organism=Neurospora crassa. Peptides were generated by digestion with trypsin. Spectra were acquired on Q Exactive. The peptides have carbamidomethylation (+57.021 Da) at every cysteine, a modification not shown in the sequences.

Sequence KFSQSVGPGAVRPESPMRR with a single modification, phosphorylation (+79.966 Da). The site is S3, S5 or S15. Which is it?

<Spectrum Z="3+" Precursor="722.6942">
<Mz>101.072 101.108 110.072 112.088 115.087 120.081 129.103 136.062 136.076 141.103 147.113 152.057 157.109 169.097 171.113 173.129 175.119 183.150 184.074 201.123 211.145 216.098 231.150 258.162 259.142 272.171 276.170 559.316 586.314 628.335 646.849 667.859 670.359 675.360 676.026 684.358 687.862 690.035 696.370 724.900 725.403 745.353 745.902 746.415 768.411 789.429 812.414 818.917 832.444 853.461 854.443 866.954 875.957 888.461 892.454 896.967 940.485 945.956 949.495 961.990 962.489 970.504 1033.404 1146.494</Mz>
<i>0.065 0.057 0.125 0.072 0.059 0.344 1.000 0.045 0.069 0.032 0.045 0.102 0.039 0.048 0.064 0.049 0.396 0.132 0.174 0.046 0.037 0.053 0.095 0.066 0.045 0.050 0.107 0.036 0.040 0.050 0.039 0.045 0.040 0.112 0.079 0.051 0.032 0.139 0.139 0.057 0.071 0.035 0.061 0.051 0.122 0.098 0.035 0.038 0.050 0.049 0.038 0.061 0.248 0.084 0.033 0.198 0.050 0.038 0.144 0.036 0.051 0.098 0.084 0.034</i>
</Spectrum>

It sits on S15: KFSQSVGPGAVRPES(ph)PMRR. ion(s): y13++ at 745.353 and b9 at 888.461 | fits: S15 | does not fit: S5. Modification at S15 explains y13++ at 745.353 and b9 at 888.461; modification at S3 does not.

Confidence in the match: 99%
Labelled peaks:
ion	m/z
y1 +R	175.12
y4 +PMR	559.32
y13++	745.35
y17++	945.96
b2 +KF	276.17
b9	888.46
y1-H2O	157.11
y5-H3PO4	628.34
y7-H3PO4	854.44
y12-H3PO4++	667.86
y13-H3PO4++	696.37
y14-H3PO4++	745.90
y15-H3PO4++	789.43
y16-H3PO4++	853.46
y17-H3PO4++	896.97
y18-H3PO4++	970.50
b2-H2O	258.16
b2-NH3	259.14
a1	101.11
p-H3PO4+++	690.04
imm Q	101.07
imm R-NH3	112.09
imm F	120.08